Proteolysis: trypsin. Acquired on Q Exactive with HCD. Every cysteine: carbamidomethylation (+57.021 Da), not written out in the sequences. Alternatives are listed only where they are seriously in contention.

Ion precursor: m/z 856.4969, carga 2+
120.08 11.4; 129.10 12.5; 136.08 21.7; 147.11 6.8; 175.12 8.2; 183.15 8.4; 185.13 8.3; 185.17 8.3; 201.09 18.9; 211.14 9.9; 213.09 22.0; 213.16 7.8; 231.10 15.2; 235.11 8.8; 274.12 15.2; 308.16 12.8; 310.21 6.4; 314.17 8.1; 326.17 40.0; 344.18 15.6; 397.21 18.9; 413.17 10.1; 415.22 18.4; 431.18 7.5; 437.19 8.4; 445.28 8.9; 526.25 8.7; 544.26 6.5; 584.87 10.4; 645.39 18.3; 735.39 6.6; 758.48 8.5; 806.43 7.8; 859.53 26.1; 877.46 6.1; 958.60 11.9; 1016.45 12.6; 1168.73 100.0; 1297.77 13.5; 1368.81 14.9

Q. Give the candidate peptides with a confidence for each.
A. ETIAEPLVTISLGQIK (0.99)

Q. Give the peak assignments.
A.
mz,ion
1168.73,y11
326.17,b3-18
859.53,y8
213.09,b2-18
397.21,b4-18
201.09,AE internal
415.22,b4
645.39,y6
344.18,b3
231.10,b2
1368.81,y13
1297.77,y12
129.10,y1-18
958.60,y9
584.87,y11(2+)
211.14,PL internal
445.28,y4
526.25,b5-18
758.48,y7
183.15,PL-28 internal
185.13,IA internal
185.17,LV-28 internal
314.17,IAE internal
213.16,LV internal
147.11,y1
544.26,b5
310.21,PLV internal

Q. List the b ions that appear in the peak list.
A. b2, b3, b4 and b5.

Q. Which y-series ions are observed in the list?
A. y1, y4, y6, y7, y8, y9, y11, y12 and y13.

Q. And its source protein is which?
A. Carboxylic ester hydrolase (PSYICH_LOCUS3171, A0A9P0CPX3), residues 22 to 37.

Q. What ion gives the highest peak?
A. At m/z 1168.73: y11, corresponding to the last 11 residues (PLVTISLGQIK), charge 1+.